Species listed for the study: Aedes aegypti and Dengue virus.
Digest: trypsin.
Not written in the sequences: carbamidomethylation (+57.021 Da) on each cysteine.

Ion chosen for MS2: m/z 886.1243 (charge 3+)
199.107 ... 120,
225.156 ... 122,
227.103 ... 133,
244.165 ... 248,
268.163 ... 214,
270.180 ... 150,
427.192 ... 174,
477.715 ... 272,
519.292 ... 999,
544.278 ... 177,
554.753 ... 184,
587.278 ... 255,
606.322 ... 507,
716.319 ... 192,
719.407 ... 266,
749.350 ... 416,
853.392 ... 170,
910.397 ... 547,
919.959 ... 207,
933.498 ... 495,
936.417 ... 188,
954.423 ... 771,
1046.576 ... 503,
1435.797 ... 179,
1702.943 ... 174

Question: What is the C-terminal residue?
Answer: Lysine [K].

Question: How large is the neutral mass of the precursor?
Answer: 2655.351 Da, which is the difference m/z − 1.00728 multiplied by 3.

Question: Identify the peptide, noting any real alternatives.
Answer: RSLDDEHTPGIFEIIDVLSPGAFK (confident, 99%)

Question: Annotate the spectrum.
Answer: 199.107 [TP internal], 268.163 [PGI internal], 427.192 [b7^2+], 477.715 [b8^2+], 519.292 [y5], 544.278 [PGIFE internal], 554.753 [b10^2+], 587.278 [b5], 606.322 [y6], 716.319 [b6], 719.407 [y7], 749.350 [b13^2+], 919.959 [b16^2+], 933.498 [y9], 936.417 [b8-H2O], 954.423 [b8], 1046.576 [y10], 1435.797 [y13], 1702.943 [y16]

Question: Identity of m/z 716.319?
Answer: It is b6 at m/z 716.319: the first 6 residues (RSLDDE), charge 1+.